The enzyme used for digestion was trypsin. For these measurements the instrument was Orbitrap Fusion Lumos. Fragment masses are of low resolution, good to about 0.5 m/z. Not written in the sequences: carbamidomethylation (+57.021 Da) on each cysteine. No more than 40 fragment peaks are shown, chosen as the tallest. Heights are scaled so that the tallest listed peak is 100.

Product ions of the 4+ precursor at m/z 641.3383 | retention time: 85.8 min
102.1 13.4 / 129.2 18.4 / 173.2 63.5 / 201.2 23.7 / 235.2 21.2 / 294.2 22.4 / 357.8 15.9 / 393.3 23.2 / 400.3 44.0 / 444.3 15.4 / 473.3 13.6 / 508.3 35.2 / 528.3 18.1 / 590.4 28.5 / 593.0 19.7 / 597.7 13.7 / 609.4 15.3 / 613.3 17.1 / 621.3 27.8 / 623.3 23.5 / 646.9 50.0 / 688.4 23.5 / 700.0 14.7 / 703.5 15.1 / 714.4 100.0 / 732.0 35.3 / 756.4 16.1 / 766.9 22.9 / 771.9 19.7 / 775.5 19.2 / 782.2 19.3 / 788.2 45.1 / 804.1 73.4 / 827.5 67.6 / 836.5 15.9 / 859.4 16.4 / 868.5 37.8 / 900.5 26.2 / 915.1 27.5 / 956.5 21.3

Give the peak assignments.
294.2 (y2 +M[Oxidation]K) | 393.3 (y3 +V) | 508.3 (y4 +D) | 621.3 (y5 +I) | 590.4 (y10^2+) | 646.9 (y11^2+ +L) | 703.5 (y12^2+ +I) | 732.0 (y13^2+ +G) | 775.5 (y14^2+ +S) | 804.1 (y15^2+ +G) | 868.5 (y16^2+ +E) | 788.2 (y21^3+) | 201.2 (b2 +SL) | 714.4 (b6) | 357.8 (b6^2+) | 827.5 (b7 +I) | 956.5 (b8 +E) | 915.1 (b17^2+) | 129.2 (y1-H2O) | 173.2 (a2)

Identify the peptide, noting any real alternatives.
SLLRDEIEGSGILSKDDIIDVM[Oxidation]K
Posterior probability: 0.99